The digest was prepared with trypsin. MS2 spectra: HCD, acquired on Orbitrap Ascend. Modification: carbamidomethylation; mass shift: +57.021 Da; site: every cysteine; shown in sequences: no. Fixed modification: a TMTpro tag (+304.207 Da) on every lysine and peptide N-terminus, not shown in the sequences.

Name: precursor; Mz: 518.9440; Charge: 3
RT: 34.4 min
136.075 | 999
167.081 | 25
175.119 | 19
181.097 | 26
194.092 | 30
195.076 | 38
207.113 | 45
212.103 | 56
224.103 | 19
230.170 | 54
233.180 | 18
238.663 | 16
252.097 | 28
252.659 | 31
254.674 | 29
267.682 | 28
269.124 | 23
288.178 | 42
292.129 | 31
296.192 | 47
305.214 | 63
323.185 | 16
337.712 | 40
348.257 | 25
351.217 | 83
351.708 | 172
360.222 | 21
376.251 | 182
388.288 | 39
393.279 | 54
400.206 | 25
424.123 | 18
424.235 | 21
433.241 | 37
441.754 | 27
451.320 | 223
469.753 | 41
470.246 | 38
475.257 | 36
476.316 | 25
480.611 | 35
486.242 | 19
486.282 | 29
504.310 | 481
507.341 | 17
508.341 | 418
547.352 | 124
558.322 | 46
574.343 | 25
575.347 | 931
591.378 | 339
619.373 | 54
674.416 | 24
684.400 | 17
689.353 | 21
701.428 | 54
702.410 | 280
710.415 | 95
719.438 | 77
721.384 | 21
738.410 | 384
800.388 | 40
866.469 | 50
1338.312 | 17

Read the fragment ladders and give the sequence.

The precursor sits at m/z 518.9440 with charge 3+, so the neutral mass is 1553.810 Da.

Reading the y ions from the C-terminus, with water plus a proton (19.018) as the start:
y1 451.320: +432.302 = K(+304.21)
y2 508.341: +57.021 = G
y3 689.353: +181.012 = T(+79.97)
Taking the last y ion from MH+ leaves 865.46 = a gap that this step does not resolve

b ladder, starting at 1.007 for a proton, read from the N-terminus:
b1 376.251: +375.244 = A with the terminal +304.21
b2 504.310: +128.059 = Q
b3 575.347: +71.037 = A
b4 738.410: +163.063 = Y
b5 866.469: +128.059 = Q
Last b ion to MH+ minus water: 670.34 = a gap that this step does not resolve

The match is the peptide AQAYQT(ph)GK. Its calculated mass is 1553.810 Da.

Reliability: very high, 99%
Peak annotations:
* 136.075 = imm Y
* 254.674 = y2++
* 292.129 = internal YQ
* 296.192 = y3-H3PO4++
* 305.214 = whole tag
* 348.257 = a1
* 360.222 = y4-H3PO4++
* 376.251 = b1
* 400.206 = y4-H2O++
* 441.754 = y5-H3PO4++
* 451.320 = y1
* 476.316 = a2
* 486.282 = parent-H3PO4+++
* 504.310 = b2
* 508.341 = y2
* 547.352 = a3
* 558.322 = b3-NH3
* 575.347 = b3
* 591.378 = y3-H3PO4
* 689.353 = y3
* 710.415 = a4
* 719.438 = y4-H3PO4
* 721.384 = b4-NH3
* 738.410 = b4
* 800.388 = y4-NH3
* 866.469 = b5